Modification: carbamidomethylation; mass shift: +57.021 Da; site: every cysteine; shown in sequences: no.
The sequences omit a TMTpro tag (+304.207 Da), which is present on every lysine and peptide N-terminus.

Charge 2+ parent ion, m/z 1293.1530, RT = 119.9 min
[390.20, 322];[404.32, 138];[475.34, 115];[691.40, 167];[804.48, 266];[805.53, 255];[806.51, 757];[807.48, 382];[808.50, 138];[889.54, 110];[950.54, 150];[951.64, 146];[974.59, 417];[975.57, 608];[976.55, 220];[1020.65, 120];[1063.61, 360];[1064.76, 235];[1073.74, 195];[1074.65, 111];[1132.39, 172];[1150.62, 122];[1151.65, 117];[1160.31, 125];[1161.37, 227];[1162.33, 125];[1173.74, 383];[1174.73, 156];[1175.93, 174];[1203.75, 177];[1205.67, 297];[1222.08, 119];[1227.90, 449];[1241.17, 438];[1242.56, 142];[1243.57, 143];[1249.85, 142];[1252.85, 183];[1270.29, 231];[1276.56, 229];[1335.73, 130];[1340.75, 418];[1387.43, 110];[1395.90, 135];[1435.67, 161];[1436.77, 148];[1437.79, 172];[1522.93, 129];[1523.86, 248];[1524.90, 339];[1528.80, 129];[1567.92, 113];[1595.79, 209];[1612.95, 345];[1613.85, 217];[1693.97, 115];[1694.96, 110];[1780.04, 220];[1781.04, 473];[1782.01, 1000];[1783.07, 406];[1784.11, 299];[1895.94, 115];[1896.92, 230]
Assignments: 390.20: y4; 404.32: b1; 475.34: b2; 691.40: b4; 804.48: y7; 806.51: b5; 807.48: b5 M+1; 950.54: b7; 974.59: y9; 1063.61: b8; 1064.76: b8 M+1; 1073.74: y10; 1074.65: y10 M+1; 1150.62: b9; 1174.73: y11; 1435.67: y13; 1436.77: y13 M+1; 1522.93: y14; 1780.04: y17; 1782.01: b15; 1783.07: b15 M+1
Possible sequences:
  VASEDSGLSTCTVGLWIDAGSR (prob. 99%)
Modifications: only the fixed ones; Formula: C103[13C]7H178N28[15N]2O39S; Theoretical neutral mass: 2584.2764 Da; Explained intensity: 39%; Bond coverage: 12 of 21; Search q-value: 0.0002; Organism: Homo sapiens

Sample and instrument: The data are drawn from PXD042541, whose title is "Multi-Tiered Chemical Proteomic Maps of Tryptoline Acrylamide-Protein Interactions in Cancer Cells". Sample: Homo sapiens. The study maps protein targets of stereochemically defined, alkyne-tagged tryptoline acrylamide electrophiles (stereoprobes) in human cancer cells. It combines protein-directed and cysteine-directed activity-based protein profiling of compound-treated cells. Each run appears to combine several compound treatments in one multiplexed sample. Recorded for this sample: strain: Ramos; material: cells. The digest was prepared with trypsin. The fragmentation method was CID. MS2 resolution: low (0.5 m/z tolerance).